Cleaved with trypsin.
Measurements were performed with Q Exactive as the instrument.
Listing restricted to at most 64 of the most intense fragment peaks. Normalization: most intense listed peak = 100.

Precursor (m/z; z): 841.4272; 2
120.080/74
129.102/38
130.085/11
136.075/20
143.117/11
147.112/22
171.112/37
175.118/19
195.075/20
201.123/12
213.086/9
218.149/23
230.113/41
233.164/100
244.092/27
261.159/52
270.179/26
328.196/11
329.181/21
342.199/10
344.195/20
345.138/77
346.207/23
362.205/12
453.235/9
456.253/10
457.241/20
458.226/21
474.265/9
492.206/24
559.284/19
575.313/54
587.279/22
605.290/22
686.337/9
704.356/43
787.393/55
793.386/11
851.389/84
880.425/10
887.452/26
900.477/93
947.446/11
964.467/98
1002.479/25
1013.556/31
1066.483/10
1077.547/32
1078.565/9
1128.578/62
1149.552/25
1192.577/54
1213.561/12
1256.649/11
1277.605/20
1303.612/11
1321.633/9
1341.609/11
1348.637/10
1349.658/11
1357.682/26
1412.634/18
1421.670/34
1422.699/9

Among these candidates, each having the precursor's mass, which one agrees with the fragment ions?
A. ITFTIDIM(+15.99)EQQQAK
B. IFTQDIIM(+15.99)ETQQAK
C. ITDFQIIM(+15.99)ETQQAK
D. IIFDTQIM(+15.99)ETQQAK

B fits best. Series b and y, matched ions: 5 for A, 14 for B, 10 for C and 8 for D.

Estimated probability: 99%
Assignments: 120.080 -> F immonium | 129.102 -> y1-18 | 130.085 -> y1-17 | 147.112 -> y1 | 201.123 -> y2-17 | 218.149 -> y2 | 230.113 -> int TQ | 233.164 -> a2 | 244.092 -> int QD | 261.159 -> b2 | 328.196 -> y3-18 | 329.181 -> y3-17 | 342.199 -> int DII | 344.195 -> b3-18 | 345.138 -> int TQD | 346.207 -> y3 | 362.205 -> b3 | 456.253 -> y4-18 | 457.241 -> y4-17 | 458.226 -> int TQDI | 474.265 -> y4 | 492.206 -> int FTQD | 575.313 -> y5 | 587.279 -> b5-18 | 605.290 -> b5 | 686.337 -> y6-18 | 704.356 -> y6 | 787.393 -> y7-64 | 851.389 -> y7 | 900.477 -> y8-64 | 947.446 -> y8-17 | 964.467 -> y8 | 1013.556 -> y9-64 | 1077.547 -> y9 | 1128.578 -> y10-64 | 1192.577 -> y10 | 1256.649 -> y11-64 | 1303.612 -> y11-17 | 1357.682 -> y12-64 | 1421.670 -> y12